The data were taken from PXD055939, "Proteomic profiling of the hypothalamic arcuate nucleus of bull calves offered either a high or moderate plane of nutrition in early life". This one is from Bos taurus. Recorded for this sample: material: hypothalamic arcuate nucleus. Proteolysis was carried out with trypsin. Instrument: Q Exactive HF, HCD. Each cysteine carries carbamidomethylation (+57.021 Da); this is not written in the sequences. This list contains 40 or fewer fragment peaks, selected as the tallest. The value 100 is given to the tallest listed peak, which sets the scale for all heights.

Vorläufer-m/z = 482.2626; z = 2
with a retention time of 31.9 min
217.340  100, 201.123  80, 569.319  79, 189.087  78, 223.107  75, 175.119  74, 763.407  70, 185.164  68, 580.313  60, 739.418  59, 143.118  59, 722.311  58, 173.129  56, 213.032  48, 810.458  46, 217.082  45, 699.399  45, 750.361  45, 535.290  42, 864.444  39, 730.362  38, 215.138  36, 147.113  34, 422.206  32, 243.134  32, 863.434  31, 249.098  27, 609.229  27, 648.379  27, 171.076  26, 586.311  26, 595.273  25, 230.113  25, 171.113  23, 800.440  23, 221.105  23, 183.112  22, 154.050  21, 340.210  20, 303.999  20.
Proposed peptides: {"VTDIIM[Oxidation]QK": "secure"}
Elemental formula: C41H74N10O14S
Intensity explained: 25%
Bond coverage: 6 of 7
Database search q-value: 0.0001
From protein: Kinesin-like protein KIF21A (KIF21A, A0AAA9S5G5)
Protein positions: 930-937
Species: Bos taurus
Residues whose order the peaks leave open: M6-Q7
Marked peaks:
217.340  100 = unassigned, 201.123  80 = b2+, 569.319  79 = unassigned, 189.087  78 = unassigned, 223.107  75 = unassigned, 175.119  74 = unassigned, 763.407  70 = y6+, 185.164  68 = unassigned, 580.313  60 = unassigned, 739.418  59 = unassigned, 143.118  59 = unassigned, 722.311  58 = unassigned, 173.129  56 = a2+, 213.032  48 = unassigned, 810.458  46 = unassigned, 217.082  45 = unassigned, 699.399  45 = y6-CH4SO+, 750.361  45 = unassigned, 535.290  42 = y4+, 864.444  39 = y7+, 730.362  38 = unassigned, 215.138  36 = unassigned, 147.113  34 = y1+, 422.206  32 = y3+, 243.134  32 = unassigned, 863.434  31 = unassigned, 249.098  27 = unassigned, 609.229  27 = unassigned, 648.379  27 = y5+, 171.076  26 = unassigned, 586.311  26 = unassigned, 595.273  25 = unassigned, 230.113  25 = unassigned, 171.113  23 = unassigned, 800.440  23 = unassigned, 221.105  23 = unassigned, 183.112  22 = b2-H2O+, 154.050  21 = unassigned, 340.210  20 = unassigned, 303.999  20 = unassigned.